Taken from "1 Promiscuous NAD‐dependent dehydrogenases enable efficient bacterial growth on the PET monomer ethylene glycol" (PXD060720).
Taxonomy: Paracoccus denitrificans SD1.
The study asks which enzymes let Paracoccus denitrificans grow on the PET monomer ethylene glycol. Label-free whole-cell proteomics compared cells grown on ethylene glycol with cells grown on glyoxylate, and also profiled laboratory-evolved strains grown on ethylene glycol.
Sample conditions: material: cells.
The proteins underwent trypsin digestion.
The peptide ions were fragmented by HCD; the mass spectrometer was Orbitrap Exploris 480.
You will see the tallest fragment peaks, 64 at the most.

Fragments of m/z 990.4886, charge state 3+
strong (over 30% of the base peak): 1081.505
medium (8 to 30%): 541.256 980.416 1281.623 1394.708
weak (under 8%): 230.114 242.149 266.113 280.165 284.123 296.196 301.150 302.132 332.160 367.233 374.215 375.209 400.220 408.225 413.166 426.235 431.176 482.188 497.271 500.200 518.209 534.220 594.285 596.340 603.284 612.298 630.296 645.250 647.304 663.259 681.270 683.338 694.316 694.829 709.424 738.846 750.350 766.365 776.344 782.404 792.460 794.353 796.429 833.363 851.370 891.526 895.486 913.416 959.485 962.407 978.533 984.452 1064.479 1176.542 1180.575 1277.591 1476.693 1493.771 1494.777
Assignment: ETAESYLGEPVTQAVITVPAYFNDAQR (prob. 0.99)
Modifications: none
Mass error: -0.5 ppm
Matched intensity: 80%
Backbone bonds with an ion: 19 of 26
Species: Paracoccus denitrificans
Precursor neutral mass: 2968.444 Da
Order not fixed by the main ion series: E1-A3, P10-V11, Q13-A14, N23-D24, A25-R27
Explained peaks: 230.114 TQ internal, 284.123 b3-18, 301.150 TQA internal, 302.132 b3, 332.160 PAY internal, 374.215 y3, 400.220 VTQA internal, 413.166 b4-18, 426.235 PVTQ internal, 431.176 b4, 497.271 PVTQA internal, 500.200 b5-18, 518.209 b5, 541.256 y9^2, 596.340 PVTQAV internal, 603.284 y5, 663.259 b6-18, 681.270 b6, 750.350 y6, 766.365 a7, 776.344 b7-18, 794.353 b7, 833.363 b8-18, 851.370 b8, 913.416 y7, 962.407 b9-18, 980.416 b9, 984.452 y8, 1064.479 y9-17, 1081.505 y9, 1176.542 b11, 1180.575 y10, 1277.591 b12, 1281.623 y11, 1394.708 y12, 1476.693 b14, 1493.771 y13, 1494.777 y13 13C